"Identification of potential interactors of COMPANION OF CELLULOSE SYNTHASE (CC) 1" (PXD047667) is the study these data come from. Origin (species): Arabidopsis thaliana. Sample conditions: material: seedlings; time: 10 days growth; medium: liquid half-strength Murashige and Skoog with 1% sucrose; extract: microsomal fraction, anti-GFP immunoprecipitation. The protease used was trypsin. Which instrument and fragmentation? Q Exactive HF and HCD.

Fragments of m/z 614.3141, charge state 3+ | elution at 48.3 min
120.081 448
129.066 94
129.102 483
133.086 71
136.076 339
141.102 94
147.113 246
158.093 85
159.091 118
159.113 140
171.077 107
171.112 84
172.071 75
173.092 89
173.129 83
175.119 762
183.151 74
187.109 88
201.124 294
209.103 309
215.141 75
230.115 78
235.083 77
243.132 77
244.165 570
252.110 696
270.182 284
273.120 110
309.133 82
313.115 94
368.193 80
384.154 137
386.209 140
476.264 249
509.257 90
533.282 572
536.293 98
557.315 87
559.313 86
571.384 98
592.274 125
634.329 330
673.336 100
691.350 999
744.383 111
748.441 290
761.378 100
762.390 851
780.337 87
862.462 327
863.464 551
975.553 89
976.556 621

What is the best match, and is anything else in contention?
(+43.01)-QHKVDIESVAGTGPFGR [fairly confident]

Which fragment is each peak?
120.081: Imm-F
158.093: y1-NH3
172.071: b1
175.119: y1
230.115: int. AGT
309.133: b2
476.264: y4
533.282: y5
536.293: b4
634.329: y6
673.336: y7-H2O
691.350: y7
744.383: y8-H2O
762.390: y8

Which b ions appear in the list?
b1, b2 and b4.

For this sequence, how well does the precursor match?
The theoretical value, m/z 614.3149, yields a relative error of -1.2 ppm.

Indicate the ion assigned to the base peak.
The peak at m/z 691.350 is y7: the last 7 residues (GTGPFGR), charge 1+.

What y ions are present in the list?
y1, y4, y5, y6, y7 and y8.